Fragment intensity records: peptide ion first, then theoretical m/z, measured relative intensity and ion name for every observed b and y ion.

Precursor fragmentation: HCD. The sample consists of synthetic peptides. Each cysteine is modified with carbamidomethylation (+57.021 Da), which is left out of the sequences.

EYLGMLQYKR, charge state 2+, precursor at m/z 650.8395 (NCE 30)
175.119/20 y1, 293.113/44 b2, 303.214/7 y2, 354.214/5 y5++, 406.197/2 b3, 419.734/7 y6++,
448.245/23 y7++, 463.219/6 b4, 466.277/14 y3, 504.787/49 y8++, 586.318/16 y9++, 594.259/2 b5,
594.336/26 y4, 707.420/39 y5, 838.460/19 y6, 895.482/100 y7, 1008.566/52 y8

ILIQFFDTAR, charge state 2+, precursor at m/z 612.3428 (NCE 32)
175.119/8 y1, 227.175/99 b2, 246.156/3 y2, 305.153/3 y5++, 340.259/7 b3, 347.204/28 y3,
378.687/1 y6++, 442.717/4 y7++, 462.231/15 y4, 468.318/2 b4, 499.259/3 y8++, 609.299/40 y5,
615.386/1 b5, 756.367/100 y6, 884.426/83 y7, 997.510/79 y8, 1110.594/13 y9

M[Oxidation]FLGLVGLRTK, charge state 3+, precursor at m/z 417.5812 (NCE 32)
147.113/4 y1, 248.160/2 y2, 259.176/2 y4++, 287.687/9 y5++, 295.111/7 b2, 337.221/16 y6++,
393.763/2 y7++, 404.262/6 y3, 408.195/6 b3, 422.274/14 y8++, 465.217/7 b4, 478.816/6 y9++,
517.346/10 y4, 552.350/1 y10++, 574.367/100 y5, 578.301/2 b5, 673.436/28 y6, 786.520/2 y7,
843.541/12 y8, 956.625/1 y9

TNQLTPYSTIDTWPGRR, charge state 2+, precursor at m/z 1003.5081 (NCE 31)
175.119/33 y1, 216.098/6 b2, 344.156/29 b3, 457.241/11 b4, 485.294/11 y4, 558.288/7 b5,
594.810/4 y10++, 671.374/4 y5, 724.868/23 y12++, 772.421/100 y6, 831.934/4 y14++, 887.448/14 y7,
1234.595/6 b11, 1448.728/6 y12

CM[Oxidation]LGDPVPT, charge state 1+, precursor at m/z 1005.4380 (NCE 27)
217.118/23 y2, 308.073/23 b2, 316.187/1 y3, 413.239/7 y4, 421.157/15 b3, 478.179/7 b4,
528.266/1 y5, 593.206/64 b5, 690.259/5 b6, 698.372/4 y7, 789.327/100 b7, 886.380/2 b8

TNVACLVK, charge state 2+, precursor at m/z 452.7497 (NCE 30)
147.113/27 y1, 216.098/95 b2, 246.181/18 y2, 315.166/9 b3, 345.204/2 y6++, 359.265/11 y3,
386.203/2 b4, 519.296/47 y4, 590.333/100 y5, 659.318/1 b6, 689.401/80 y6, 803.444/19 y7

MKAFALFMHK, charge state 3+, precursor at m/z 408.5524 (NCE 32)
147.113/30 y1, 208.110/4 y3++, 260.143/11 b2, 275.146/2 b5++, 281.644/13 y4++, 284.172/100 y2,
331.180/11 b3, 338.186/6 y5++, 373.705/2 y6++, 415.212/52 y3, 447.239/10 y7++, 478.248/9 b4,
482.757/3 y8++, 546.805/6 y9++, 549.285/26 b5, 562.281/82 y4, 662.369/8 b6, 675.365/25 y5,
746.402/27 y6, 809.438/4 b7, 893.470/8 y7, 964.507/8 y8

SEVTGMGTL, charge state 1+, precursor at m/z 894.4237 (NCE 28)
217.082/72 b2, 290.171/42 y3, 316.150/67 b3, 417.198/32 b4, 421.212/33 y4, 474.219/71 b5,
478.233/54 y5, 579.281/100 y6, 605.260/94 b6, 662.281/90 b7, 678.349/43 y7, 763.329/64 b8